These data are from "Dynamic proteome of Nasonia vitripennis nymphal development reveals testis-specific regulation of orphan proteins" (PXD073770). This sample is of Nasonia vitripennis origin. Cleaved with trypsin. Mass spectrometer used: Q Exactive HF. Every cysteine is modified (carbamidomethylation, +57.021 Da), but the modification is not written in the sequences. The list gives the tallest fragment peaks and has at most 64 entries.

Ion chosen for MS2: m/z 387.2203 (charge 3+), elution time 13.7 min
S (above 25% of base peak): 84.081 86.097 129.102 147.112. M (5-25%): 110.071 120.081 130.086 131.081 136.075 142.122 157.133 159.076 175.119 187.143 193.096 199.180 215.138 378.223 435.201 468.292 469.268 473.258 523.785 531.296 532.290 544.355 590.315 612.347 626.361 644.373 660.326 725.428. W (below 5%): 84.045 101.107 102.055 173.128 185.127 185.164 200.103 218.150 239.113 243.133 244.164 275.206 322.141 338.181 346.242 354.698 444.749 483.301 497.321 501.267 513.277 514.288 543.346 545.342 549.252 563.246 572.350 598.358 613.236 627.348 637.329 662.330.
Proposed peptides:
#1 ITGYIEHAKK 0.99
Modifications: none
Molecular formula: C53H86N14O15
Calculated monoisotopic mass: 1158.6397 Da
Explained intensity: 63%
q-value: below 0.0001
Protein's organism: Nasonia vitripennis
Neutral mass: 1158.639 Da
Order taken from the database: none
Ions assigned: immonium L/I 86.097, y1-H2O 129.102, immonium K-NH3 84.081, y1 147.112, immonium Y 136.075, y1-NH3 130.086, immonium H 110.071, y8++ 473.258, b2 215.138, y9++ 523.785, y6 725.428, y5 612.347, a2 187.143, TG internal 159.076, TG-CO internal 131.081, y4 483.301, y7++ 444.749, immonium E 102.055, y3 346.242, a3 244.164, IE internal 243.133, TGY internal 322.141, y2 275.206, immonium E-H2O 84.045, immonium K 101.107